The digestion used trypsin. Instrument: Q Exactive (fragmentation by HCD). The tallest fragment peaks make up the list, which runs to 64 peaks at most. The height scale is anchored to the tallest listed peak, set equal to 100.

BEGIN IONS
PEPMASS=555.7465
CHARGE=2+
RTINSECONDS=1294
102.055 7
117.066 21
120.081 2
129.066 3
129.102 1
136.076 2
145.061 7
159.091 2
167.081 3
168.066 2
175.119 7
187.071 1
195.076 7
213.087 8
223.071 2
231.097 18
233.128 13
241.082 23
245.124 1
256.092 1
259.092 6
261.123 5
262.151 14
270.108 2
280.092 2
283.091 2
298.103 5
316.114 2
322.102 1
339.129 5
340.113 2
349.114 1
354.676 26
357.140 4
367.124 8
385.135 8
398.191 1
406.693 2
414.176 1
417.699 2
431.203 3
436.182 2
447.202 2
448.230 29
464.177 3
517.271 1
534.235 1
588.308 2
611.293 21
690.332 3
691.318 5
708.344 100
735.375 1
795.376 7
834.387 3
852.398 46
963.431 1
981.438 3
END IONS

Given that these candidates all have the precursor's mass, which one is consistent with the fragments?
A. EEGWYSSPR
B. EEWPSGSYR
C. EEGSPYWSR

C fits best. Ion types: b and y; matched: 7 for A, 4 for B and 12 for C.

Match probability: 99%
Annotation: 708.344 y5 | 852.398 y7 | 448.230 y3 | 354.676 y5²⁺ | 241.082 b2-H2O | 117.066 int GS-CO | 611.293 y4 | 231.097 a2 | 262.151 y2 | 233.128 int PY-CO | 385.135 b4-H2O | 175.119 y1 | 102.055 a1 | 145.061 int GS | 795.376 y6 | 259.092 b2 | 261.123 int PY | 691.318 y5-NH3 | 298.103 b3-H2O | 834.387 y7-H2O | 431.203 y3-NH3 | 690.332 y5-H2O | 981.438 y8 | 417.699 y7-H2O²⁺ | 447.202 int PYW | 159.091 imm. W | 136.076 imm. Y | 316.114 b3 | 245.124 y2-NH3 | 963.431 y8-H2O | 534.235 int SPYW | 187.071 int EG | 398.191 y6²⁺